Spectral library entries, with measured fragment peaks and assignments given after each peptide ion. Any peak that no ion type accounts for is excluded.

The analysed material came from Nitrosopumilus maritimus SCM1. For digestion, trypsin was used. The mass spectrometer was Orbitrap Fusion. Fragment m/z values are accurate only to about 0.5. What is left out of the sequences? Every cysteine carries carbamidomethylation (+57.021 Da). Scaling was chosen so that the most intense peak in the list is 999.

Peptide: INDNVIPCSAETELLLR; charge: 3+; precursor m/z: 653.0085
1) 175.14; 316 = y1
2) 288.13; 185 = y2
3) 401.33; 228 = y3
4) 457.21; 158 = b4
5) 514.39; 352 = y4
6) 539.28; 241 = b5-NH3
7) 556.32; 563 = b5
8) 557.30; 206 = b5+i
9) 643.42; 236 = y5
10) 644.86; 999 = y11^2
11) 669.39; 255 = b6
12) 744.49; 481 = y6
13) 745.46; 224 = y6+i
14) 766.48; 141 = b7
15) 873.52; 507 = y7
16) 874.54; 363 = y7+i
17) 944.59; 241 = y8
18) 945.56; 142 = y8+i
19) 1031.62; 408 = y9
20) 1191.66; 255 = y10
21) 1288.75; 229 = y11
Chance of being right: 99%

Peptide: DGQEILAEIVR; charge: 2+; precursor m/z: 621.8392
1) 145.06; 67 = a2
2) 173.07; 160 = b2
3) 175.13; 139 = y1
4) 274.19; 68 = y2
5) 283.13; 172 = b3-H2O
6) 301.17; 248 = b3
7) 387.37; 123 = y3
8) 412.13; 94 = b4-H2O
9) 430.20; 304 = b4
10) 431.20; 86 = b4+i
11) 498.30; 111 = y4-H2O
12) 516.37; 201 = y4
13) 526.97; 125 = y9-H2O^2
14) 543.26; 92 = b5
15) 587.39; 626 = y5
16) 656.39; 68 = b6
17) 700.51; 999 = y6
18) 701.51; 356 = y6+i
19) 710.45; 65 = b7-NH3
20) 813.57; 457 = y7
21) 814.57; 297 = y7+i
22) 942.57; 409 = y8
23) 943.61; 227 = y8+i
Chance of being right: 99%

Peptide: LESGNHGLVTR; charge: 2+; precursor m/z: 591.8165
1) 175.10; 282 = y1
2) 215.15; 462 = a2
3) 243.15; 319 = b2
4) 259.16; 127 = y2-NH3
5) 276.17; 230 = y2
6) 341.75; 206 = y6^2
7) 375.29; 173 = y3
8) 427.28; 161 = y8^2
9) 470.81; 999 = y9^2
10) 488.34; 152 = y4
11) 535.32; 337 = y10^2
12) 545.35; 573 = y5
13) 546.44; 130 = y5+i
14) 582.87; 315 = precursor-H2O^2
15) 682.46; 401 = y6
16) 683.51; 133 = y6+i
17) 853.52; 206 = y8
18) 940.52; 731 = y9
19) 941.57; 326 = y9+i
20) 1069.58; 126 = y10
Chance of being right: 99%

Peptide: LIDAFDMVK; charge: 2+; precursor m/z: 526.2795
1) 120.09; 25 = immonium F
2) 147.15; 36 = y1
3) 199.25; 896 = a2
4) 227.18; 151 = b2
5) 229.10; 26 = y2-NH3
6) 246.18; 47 = y2
7) 342.19; 67 = b3
8) 377.26; 73 = y3
9) 378.17; 14 = y3+i
10) 492.27; 52 = y4
11) 493.26; 20 = y4+i
12) 532.31; 24 = a5
13) 639.34; 74 = y5
14) 640.42; 30 = y5+i
15) 710.40; 142 = y6
16) 711.39; 49 = y6+i
17) 808.36; 24 = y7-NH3
18) 825.44; 999 = y7
19) 826.45; 480 = y7+i
20) 938.54; 149 = y8
21) 939.46; 85 = y8+i
Chance of being right: 99%